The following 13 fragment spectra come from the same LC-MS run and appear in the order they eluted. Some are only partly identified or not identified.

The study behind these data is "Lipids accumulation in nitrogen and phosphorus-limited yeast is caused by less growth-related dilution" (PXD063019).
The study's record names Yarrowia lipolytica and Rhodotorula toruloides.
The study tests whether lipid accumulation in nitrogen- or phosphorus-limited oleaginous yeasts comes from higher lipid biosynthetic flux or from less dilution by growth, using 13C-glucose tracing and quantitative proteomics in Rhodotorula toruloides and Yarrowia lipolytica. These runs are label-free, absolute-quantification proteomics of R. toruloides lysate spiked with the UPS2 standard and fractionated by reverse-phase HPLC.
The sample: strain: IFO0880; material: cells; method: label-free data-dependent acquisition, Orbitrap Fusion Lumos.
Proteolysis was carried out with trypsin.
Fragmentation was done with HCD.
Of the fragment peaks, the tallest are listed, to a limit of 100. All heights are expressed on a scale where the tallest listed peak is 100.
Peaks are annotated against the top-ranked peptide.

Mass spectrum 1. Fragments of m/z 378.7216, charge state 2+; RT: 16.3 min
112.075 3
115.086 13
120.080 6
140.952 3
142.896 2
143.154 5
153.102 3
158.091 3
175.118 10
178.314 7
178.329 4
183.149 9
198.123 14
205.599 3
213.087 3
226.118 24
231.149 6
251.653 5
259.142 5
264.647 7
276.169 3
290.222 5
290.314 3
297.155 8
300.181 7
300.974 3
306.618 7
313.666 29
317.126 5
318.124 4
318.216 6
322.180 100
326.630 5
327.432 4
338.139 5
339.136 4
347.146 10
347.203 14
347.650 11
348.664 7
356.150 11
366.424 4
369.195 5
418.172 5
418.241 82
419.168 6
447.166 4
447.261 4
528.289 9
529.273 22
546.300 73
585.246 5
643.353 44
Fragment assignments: y1 +R (175.118), y2 +T (276.169), y3 +A (347.203), y4 +A (418.241), y5 +Q (546.300), y6 +P (643.353), y6^2+ (322.180), y1-NH3 (158.091), y2-NH3 (259.142), y5-H2O (528.289), y5-NH3 (529.273), y5-H2O^2+ (264.647), y6-NH3^2+ (313.666), a2 (183.149), int PQ-CO (198.123), int PQ (226.118), int PQA (297.155)
Sequence: IPQAATR
Conf.: very strong
Runners-up: none found
Chemical formula: C32H57N11O10
Matched intensity: 70%

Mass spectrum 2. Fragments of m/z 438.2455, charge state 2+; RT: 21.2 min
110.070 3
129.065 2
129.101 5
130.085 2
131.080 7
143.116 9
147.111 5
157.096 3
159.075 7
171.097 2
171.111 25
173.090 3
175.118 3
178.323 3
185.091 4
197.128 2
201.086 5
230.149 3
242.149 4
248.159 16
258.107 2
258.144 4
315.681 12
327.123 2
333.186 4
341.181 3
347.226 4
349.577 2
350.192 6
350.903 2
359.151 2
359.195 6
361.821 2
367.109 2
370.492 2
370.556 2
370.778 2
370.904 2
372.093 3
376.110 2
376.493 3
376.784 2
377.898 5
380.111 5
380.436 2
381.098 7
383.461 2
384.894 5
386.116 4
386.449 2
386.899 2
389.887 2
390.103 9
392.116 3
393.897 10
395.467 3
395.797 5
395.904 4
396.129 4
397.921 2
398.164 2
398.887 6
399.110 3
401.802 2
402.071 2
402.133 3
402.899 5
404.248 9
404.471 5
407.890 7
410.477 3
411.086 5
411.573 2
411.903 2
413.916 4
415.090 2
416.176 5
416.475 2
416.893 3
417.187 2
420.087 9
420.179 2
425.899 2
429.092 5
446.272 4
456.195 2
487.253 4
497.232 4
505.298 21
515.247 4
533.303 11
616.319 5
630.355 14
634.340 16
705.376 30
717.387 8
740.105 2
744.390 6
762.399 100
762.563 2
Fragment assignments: y1 +K (147.111), y2 +T (248.159), y3 +V (347.226), y4 +G (404.248), y5 +T (505.298), y6 +E (634.340), y7 +A (705.376), y8 +G (762.399), b2 +LG (171.111), b3 +A (242.149), y1-H2O (129.101), y1-NH3 (130.085), y2-H2O (230.149), y6-H2O (616.319), y8-H2O (744.390), a2 (143.116), int GA (129.065), int TG-CO (131.080), int GV (157.096), int TG (159.075), int AE-CO (173.090), int AE (201.086), int GAE (258.107), int TGV (258.144)
Sequence: LGAETGVTK
Conf.: very strong
Runners-up: none found
Chemical formula: C37H66N10O14
Matched intensity: 50%

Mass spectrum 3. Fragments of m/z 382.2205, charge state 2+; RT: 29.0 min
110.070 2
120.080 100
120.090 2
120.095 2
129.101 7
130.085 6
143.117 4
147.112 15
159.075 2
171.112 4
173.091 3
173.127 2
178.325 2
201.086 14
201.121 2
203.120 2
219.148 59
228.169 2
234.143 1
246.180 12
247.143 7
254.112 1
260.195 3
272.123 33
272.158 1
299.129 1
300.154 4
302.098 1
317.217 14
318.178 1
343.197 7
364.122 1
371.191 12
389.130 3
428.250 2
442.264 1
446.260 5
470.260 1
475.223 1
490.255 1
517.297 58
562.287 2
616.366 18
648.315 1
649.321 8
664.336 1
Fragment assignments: y1 +K (147.112), y2 +V (246.180), y3 +A (317.217), y4 +E (446.260), y5 +A (517.297), y6 +V (616.366), b2 +FV (247.143), b3 +A (318.178), y1-H2O (129.101), y1-NH3 (130.085), y2-H2O (228.169), y4-H2O (428.250), a2 (219.148), int VA-CO (143.117), int VA (171.112), int AE-CO (173.091), int AE (201.086), int AEA-H2O (254.112), int AEA (272.123), int VAE (300.154), int VAEA (371.191), Imm-F (120.080)
Sequence: FVAEAVK
Conf.: strong
Runners-up: none found
Chemical formula: C36H58N8O10
Matched intensity: 88%
Species: Rhodotorula toruloides

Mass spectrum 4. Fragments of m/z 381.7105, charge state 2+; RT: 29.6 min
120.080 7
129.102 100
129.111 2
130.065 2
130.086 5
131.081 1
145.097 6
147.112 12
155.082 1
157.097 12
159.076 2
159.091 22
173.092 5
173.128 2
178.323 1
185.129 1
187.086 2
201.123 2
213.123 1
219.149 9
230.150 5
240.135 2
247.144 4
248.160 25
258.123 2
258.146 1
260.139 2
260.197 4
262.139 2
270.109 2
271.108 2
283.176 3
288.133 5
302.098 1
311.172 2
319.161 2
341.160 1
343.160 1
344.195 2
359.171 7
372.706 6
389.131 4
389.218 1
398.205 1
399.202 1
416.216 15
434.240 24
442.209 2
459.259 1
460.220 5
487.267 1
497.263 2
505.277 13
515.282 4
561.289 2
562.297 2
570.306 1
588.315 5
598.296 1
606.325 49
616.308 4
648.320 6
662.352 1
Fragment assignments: y1 +K (147.112), y2 +T (248.160), y3 +W (434.240), y4 +A (505.277), y5 +T (606.325), b2 +GV (157.097), b3 +T (258.146), b6 +AWT (616.308), y1-NH3 (130.086), y4-H2O (487.267), y5-H2O (588.315), y6-H2O^2+ (344.195), b3-H2O (240.135), b4-H2O (311.172), b6-H2O (598.296), a2 (129.102), a3 (230.150), parent-H2O^2+ (372.706), int TA-CO (145.097), int TA-H2O (155.082), int TA (173.092), int VT-CO (173.128), int VT (201.123), int AW (258.123), int WT-CO (260.139), int WT (288.133), int TAW-H2O (341.160), int TAW (359.171), int TAWT (460.220), Imm-W (159.091)
Sequence: GVTAWTK
Conf.: strong
Runners-up: none found
Chemical formula: C35H55N9O10
Matched intensity: 78%
Apparently also in the isolation window: VFVPGDK (2+, m/z 381.21): b2 (247.144), y2 (262.139), y3 (319.161), y4 (416.216), y5 (515.282), y6 (662.352)

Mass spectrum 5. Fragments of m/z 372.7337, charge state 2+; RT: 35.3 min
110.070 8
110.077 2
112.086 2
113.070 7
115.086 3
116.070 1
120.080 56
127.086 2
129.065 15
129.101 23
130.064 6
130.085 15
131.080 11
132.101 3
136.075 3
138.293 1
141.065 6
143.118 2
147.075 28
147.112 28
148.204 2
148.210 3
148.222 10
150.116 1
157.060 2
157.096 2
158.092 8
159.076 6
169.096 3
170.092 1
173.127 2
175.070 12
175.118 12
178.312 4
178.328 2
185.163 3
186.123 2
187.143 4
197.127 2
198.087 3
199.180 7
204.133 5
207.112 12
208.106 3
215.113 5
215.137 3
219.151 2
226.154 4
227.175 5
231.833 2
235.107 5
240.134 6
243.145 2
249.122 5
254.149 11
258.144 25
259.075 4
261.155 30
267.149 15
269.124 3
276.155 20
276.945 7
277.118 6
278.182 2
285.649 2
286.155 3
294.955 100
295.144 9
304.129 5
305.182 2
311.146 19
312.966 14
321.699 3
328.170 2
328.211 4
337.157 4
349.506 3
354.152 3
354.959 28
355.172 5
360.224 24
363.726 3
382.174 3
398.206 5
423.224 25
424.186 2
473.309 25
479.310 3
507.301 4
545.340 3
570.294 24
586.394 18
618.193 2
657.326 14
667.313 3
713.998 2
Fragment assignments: y1 +K (147.112), y2 +G (204.133), y3 +G (261.155), y4 +V (360.224), y5 +L (473.309), y6 +L (586.394), b2 +GT (159.076), y1-H2O (129.101), y1-NH3 (130.085), y2-H2O (186.123), y3-H2O (243.145), b2-H2O (141.065), b3-H2O (254.149), a2 (131.080), parent-H2O^2+ (363.726)
Sequence: GTLLVGGK
Conf.: strong
Runners-up: none found
Chemical formula: C33H61N9O10
Matched intensity: 24%

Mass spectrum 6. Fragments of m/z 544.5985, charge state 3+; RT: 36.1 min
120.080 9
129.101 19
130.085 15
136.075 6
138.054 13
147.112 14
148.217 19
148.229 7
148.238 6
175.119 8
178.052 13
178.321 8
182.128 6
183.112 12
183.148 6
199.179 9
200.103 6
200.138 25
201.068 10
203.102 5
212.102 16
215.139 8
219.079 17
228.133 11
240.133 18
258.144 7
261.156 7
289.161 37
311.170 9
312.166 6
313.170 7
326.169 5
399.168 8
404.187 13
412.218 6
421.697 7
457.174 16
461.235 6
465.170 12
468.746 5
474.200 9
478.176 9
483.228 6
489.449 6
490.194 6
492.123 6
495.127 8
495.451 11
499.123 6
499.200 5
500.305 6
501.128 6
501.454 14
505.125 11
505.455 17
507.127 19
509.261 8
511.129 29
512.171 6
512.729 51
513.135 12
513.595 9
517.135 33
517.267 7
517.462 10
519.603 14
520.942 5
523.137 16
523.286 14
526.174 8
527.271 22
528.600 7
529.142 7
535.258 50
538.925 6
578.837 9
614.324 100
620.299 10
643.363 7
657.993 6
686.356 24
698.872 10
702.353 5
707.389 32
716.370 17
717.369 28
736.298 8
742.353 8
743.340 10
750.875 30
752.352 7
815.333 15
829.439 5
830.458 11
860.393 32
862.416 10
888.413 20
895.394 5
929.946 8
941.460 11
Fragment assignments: no assignments
Sequence: no peptide assigned

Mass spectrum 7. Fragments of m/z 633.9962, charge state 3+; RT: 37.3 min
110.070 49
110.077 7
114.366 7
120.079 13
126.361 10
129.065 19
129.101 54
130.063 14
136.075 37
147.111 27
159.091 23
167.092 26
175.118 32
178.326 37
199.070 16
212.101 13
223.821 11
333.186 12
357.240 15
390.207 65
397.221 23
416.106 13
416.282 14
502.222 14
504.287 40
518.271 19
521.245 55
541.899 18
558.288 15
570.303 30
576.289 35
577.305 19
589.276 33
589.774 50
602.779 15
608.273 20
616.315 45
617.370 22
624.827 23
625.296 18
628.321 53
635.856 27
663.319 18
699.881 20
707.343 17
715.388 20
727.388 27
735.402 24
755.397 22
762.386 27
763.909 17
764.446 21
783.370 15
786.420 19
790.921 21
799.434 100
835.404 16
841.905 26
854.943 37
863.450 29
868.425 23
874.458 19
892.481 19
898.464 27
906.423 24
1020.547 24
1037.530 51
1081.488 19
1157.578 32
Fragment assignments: y1 +K (147.111), y4 +SNR (504.287), y5 +I (617.370), y6 +F (764.446), y8 +QQ (1020.547), y10^2+ +HL (635.856), y11^2+ +Q (699.881), y12^2+ +Q (763.909), y13^2+ +A (799.434), y14^2+ +Q (863.450), b5 (502.222), y1-H2O (129.101), y12-NH3^2+ (755.397), y13-NH3^2+ (790.921), y14-NH3^2+ (854.943), y15-NH3^2+ (898.464), b15-H2O^2+ (868.425), parent-NH3^3+ (628.321), Imm-H (110.070), Imm-F (120.079)
Sequence: SSQAQQHLQQFISNRK
Conf.: very strong
Runners-up: none found
Chemical formula: C80H130N28O26
Matched intensity: 36%

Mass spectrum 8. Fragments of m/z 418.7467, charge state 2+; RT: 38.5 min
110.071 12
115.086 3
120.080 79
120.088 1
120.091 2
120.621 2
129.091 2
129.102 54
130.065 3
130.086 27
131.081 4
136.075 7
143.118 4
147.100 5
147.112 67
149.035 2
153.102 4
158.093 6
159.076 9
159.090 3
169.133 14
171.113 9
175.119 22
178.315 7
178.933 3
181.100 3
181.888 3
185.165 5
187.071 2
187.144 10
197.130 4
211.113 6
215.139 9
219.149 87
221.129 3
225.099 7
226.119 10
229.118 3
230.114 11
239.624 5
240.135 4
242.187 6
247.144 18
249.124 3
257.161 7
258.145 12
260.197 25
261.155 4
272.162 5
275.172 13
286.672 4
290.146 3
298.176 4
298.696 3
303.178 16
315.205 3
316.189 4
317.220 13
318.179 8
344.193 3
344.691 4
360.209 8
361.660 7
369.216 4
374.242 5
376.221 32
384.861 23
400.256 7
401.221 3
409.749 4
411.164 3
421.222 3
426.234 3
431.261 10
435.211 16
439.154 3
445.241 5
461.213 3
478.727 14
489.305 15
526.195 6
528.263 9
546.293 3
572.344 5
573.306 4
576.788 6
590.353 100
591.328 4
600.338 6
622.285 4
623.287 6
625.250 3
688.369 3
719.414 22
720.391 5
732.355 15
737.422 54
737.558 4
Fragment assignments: y1 +K (147.112), y2 +Q (275.172), y3 +T (376.221), y4 +L (489.305), y5 +T (590.353), y6 +F (737.422), y6^2+ (369.216), b2 +VF (247.144), y1-H2O (129.102), y1-NH3 (130.086), y2-H2O (257.161), y2-NH3 (258.145), y5-H2O (572.344), y5-H2O^2+ (286.672), y6-H2O (719.414), y6-NH3 (720.391), y6-H2O^2+ (360.209), a2 (219.149), parent-H2O^2+ (409.749), int TL-CO (187.144), int TL-H2O (197.130), int TL (215.139), int FT-CO (221.129), int TQ (230.114), int FT (249.124), int TLT-H2O (298.176), int TLT (316.189), Imm-F (120.080)
Sequence: VFTLTQK
Conf.: strong
Runners-up: none found
Chemical formula: C39H65N9O11
Matched intensity: 60%

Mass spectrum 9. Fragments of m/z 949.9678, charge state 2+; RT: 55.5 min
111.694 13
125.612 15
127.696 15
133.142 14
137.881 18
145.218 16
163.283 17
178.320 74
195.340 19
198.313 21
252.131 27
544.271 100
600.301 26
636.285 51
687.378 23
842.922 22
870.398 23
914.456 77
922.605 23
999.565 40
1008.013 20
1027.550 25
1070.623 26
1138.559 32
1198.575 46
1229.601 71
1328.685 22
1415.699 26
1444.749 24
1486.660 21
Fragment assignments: y5 (544.271), y9 (914.456), y10 +L (1027.550), y12 +SD (1229.601), y14 +SV (1415.699), y17^2+ +PTA (842.922)
Sequence: VDPTASVSDLPSSVPNADK
Conf.: strong
Runners-up: none found
Chemical formula: C80H131N21O32
Matched intensity: 34%
Species: Rhodotorula toruloides

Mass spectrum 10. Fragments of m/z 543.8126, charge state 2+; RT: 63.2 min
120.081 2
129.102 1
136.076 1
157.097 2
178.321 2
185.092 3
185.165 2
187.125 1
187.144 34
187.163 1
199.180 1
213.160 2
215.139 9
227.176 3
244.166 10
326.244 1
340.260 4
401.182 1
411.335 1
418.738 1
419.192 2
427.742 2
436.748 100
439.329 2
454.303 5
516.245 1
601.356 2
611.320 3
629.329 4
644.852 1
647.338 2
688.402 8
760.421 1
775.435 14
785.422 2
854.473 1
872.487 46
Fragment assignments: y2 +PK (244.166), y4 +PL (454.303), y6 +SF (688.402), y7 +S (775.435), y8 +P (872.487), y8^2+ (436.748), b2 +TL (215.139), y1-H2O (129.102), y8-H2O (854.473), y8-H2O^2+ (427.742), a2 (187.144), int PS-CO (157.097), int PS (185.092), int PSSF (419.192), int PSSFP (516.245), int PSSFPL (629.329), Imm-F (120.081)
Sequence: TLPSSFPLPK
Conf.: strong
Runners-up: none found
Chemical formula: C52H83N11O14
Matched intensity: 87%

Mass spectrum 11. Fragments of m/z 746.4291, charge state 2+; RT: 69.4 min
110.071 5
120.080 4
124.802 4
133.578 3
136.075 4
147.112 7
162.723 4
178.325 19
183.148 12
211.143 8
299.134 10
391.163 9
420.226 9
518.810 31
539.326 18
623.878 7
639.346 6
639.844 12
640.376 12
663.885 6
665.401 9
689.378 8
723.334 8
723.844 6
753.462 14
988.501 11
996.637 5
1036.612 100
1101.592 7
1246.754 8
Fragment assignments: y5 (539.326), y6 +T (640.376), y7 +L (753.462), y10 +PSV (1036.612), y10^2+ (518.810), y12 +PI (1246.754), y12^2+ (623.878), y13-H2O^2+ (665.401), int PI-CO (183.148), int PI (211.143)
Sequence: GSTPIPSVLTPPVAR
Conf.: strong
Runners-up: none found
Chemical formula: C67H114N18O20
Matched intensity: 60%

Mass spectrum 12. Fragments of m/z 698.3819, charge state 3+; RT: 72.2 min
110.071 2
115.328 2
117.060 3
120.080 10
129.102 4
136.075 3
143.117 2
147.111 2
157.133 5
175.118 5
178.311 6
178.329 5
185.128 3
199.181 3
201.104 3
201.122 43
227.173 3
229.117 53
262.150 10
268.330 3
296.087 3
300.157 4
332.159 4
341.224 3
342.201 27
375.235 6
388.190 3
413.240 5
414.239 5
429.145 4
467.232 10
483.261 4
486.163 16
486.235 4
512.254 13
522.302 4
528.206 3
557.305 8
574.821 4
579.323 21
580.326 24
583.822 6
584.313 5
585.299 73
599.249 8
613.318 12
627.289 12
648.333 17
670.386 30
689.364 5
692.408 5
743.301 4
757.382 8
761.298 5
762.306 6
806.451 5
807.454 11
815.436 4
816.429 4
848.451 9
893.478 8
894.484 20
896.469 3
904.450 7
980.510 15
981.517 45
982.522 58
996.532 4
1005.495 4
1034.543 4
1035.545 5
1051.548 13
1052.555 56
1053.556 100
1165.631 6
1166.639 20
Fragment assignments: no assignments
Sequence: not identified
Some peaks fit a peptide that may have been co-isolated: DLIASSNIGFISR (2+, m/z 696.88): y1 (175.118), b2 (229.117), y2 (262.150), b3 (342.201), y3 (375.235), b4 (413.240), y4 (522.302), y5 (579.323), y6 (692.408), y7 (806.451), y8 (893.478), y9 (980.510), y10 (1051.548)

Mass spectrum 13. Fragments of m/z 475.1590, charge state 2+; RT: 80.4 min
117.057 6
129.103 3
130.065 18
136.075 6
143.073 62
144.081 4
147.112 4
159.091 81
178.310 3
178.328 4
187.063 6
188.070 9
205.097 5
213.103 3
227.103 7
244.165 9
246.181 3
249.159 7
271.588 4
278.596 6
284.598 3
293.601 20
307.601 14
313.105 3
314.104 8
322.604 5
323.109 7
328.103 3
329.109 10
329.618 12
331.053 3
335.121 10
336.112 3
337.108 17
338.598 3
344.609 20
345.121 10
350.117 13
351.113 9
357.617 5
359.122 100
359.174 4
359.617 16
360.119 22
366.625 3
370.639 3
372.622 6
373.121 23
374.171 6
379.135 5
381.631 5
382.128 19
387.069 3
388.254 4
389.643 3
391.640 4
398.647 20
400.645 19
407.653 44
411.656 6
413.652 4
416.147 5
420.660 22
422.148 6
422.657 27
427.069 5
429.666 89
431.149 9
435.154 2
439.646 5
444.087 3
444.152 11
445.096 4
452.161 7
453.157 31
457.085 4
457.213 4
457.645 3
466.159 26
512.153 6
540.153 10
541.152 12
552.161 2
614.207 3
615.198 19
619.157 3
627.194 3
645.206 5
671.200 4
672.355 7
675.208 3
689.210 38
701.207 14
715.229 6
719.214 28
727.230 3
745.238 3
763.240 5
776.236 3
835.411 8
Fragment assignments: no assignments
Sequence: no confident match